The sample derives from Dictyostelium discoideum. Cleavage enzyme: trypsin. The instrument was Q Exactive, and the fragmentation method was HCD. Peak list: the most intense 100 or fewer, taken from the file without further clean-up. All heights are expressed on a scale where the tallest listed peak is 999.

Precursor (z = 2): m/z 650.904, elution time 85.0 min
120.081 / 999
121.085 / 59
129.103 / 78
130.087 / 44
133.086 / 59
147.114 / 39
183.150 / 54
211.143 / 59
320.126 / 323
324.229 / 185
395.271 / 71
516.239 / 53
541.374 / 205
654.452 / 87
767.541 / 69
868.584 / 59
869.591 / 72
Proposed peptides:
- DGFLTLLPLLAK 0.99
Molecular formula: C63H105N13O16
Calculated mass: 1299.7802 Da
Explained intensity: 90%
Backbone bonds with an ion: 6 of 11
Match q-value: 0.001
Protein match: Kri1-like C-terminal domain-containing protein (DDB_G0292468, Q54D59)
Location: 90-101
Taxon: Dictyostelium discoideum
Neutral mass: 1299.793 Da
Order not shown by the fragments: D1-F3, P8-A11
Matched peaks:
ion	m/z
imm(F)	120.081
imm(F) iso1	121.085
y1-H2O	129.103
y1-NH3	130.087
y1	147.114
int LP-CO	183.150
int LP	211.143
b3	320.126
int LLP	324.229
y5	541.374
y6	654.452
y7	767.541
y8	868.584